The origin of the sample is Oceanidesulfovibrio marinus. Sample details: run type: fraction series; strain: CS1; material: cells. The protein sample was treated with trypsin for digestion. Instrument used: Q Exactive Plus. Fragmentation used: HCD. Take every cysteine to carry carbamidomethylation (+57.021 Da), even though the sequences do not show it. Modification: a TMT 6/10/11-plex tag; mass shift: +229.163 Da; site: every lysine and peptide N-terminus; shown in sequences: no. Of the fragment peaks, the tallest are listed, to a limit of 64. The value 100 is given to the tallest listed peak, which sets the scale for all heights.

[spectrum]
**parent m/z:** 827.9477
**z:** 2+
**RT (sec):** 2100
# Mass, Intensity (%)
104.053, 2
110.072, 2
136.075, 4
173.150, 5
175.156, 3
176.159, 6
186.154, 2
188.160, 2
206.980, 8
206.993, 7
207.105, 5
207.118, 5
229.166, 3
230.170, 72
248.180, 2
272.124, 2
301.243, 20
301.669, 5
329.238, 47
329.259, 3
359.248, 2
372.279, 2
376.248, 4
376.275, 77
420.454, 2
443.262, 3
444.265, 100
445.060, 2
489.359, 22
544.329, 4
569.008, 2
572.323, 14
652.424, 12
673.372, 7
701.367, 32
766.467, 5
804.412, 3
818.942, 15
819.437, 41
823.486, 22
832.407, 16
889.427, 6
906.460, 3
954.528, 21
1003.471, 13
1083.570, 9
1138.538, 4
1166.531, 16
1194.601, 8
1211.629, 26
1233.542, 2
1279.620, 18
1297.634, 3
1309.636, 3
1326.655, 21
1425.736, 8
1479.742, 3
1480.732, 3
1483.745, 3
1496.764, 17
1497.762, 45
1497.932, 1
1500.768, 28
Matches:
- VDQEMGNYLK - 99%
Elemental formula: C67[13C]8H121N15[15N]2O22S
Explained intensity: 78%
Cleavages seen: 9 of 9
Protein: Hemerythrin (DQK91_08710, A0A6P1ZJ82)
Interpreted peaks: 104.053 = immonium M, 136.075 = immonium Y, 230.170 = tag ion, 301.243 = a1, 329.238 = b1, 359.248 = y1-NH3, 376.275 = y1, 444.265 = b2, 489.359 = y2, 544.329 = a3, 572.323 = b3, 652.424 = y3, 673.372 = a4, 701.367 = b4, 766.467 = y4, 804.412 = a5, 818.942 = p-H2O++, 819.437 = p-NH3++, 823.486 = y5, 832.407 = b5, 889.427 = b6, 954.528 = y6, 1003.471 = b7, 1083.570 = y7, 1138.538 = a8, 1166.531 = b8, 1194.601 = y8-NH3, 1211.629 = y8, 1279.620 = b9, 1309.636 = y9-NH3, 1326.655 = y9